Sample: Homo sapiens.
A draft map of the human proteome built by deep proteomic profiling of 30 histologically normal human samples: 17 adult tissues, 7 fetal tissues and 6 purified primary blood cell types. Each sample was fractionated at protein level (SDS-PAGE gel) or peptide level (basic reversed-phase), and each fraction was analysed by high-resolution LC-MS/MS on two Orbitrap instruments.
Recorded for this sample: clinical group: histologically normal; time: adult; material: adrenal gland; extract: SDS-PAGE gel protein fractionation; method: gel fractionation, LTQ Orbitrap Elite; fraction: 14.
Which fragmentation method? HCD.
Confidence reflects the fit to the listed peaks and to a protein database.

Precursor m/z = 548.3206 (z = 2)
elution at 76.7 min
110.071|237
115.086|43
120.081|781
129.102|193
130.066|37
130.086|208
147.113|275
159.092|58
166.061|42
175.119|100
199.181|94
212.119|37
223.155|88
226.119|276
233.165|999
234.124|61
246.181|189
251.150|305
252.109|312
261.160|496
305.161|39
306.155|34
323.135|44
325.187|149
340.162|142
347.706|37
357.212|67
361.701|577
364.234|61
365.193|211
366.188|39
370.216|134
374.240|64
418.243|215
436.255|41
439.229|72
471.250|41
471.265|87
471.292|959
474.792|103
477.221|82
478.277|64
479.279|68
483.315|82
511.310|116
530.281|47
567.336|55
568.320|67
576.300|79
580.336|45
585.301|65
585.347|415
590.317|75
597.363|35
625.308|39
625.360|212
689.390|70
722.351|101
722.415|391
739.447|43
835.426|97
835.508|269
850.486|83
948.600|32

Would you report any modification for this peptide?
The answer is no.

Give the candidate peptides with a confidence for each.
FLLHNPQVK
Confidence in the match: near certain, 99%

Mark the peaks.
a2 233.165
y4 471.292
imm F 120.081
b6++ 361.701
b2 261.160
y5 585.347
internal-HN 252.109
internal-LH 251.150
internal-PQ 226.119
y1 147.113
imm H 110.071
y7++ 418.243
internal-LHN 365.193
y1-NH3 130.086
y1-H2O 129.102
y2 246.181
internal-PQV 325.187
internal-NPQ 340.162
b4 511.310
y8++ 474.792
internal-LH-CO 223.155
internal-HNPQ 477.221
internal-NPQV 439.229
y3-NH3 357.212
y5-NH3 568.320
b3 374.240
internal-LLHN 478.277
internal-LLH 364.234

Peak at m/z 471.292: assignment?
m/z 471.292 is due to y4, that is, the last 4 residues (PQVK), charge 1+.

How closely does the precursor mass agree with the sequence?
The calculated m/z comes out at 548.3191, for an error of +2.7 ppm.

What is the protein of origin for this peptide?
Steroid 17-alpha-hydroxylase/17,20 lyase (CYP17A1, P05093), residues 317 to 325.